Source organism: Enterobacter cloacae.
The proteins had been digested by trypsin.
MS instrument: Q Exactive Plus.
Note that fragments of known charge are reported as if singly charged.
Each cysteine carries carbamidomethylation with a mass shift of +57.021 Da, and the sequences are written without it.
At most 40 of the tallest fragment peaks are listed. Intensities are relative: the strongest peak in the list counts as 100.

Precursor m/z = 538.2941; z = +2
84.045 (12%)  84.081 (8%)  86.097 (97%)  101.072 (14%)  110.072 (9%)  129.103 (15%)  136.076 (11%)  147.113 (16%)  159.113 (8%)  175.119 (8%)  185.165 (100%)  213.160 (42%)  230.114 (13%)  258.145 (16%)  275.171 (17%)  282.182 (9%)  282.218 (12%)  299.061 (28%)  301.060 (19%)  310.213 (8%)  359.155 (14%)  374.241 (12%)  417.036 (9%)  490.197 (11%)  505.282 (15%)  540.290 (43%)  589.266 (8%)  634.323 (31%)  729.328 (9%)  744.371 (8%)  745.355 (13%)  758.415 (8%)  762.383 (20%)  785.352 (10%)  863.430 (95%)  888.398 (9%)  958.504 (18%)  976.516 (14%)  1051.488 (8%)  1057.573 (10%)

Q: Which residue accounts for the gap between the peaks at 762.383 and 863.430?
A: For a gap of 101.047, the match is threonine (T), with residue mass 101.048.

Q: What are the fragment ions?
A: 84.045 [immonium E-H2O]; 84.081 [immonium K-NH3]; 86.097 [immonium L/I]; 101.072 [immonium Q]; 129.103 [y1-H2O]; 147.113 [y1]; 185.165 [a2]; 213.160 [b2]; 230.114 [int(TQ)]; 258.145 [y2-NH3]; 275.171 [y2]; 359.155 [int(TQE)]; 374.241 [y3]; 490.197 [int(TQEM)]; 505.282 [y4]; 634.323 [y5]; 744.371 [y6-H2O]; 745.355 [y6-NH3]; 762.383 [y6]; 863.430 [y7]; 958.504 [y8-H2O]; 976.516 [y8]

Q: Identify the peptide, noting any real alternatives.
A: VLTQEMVQK
ID confidence: 0.99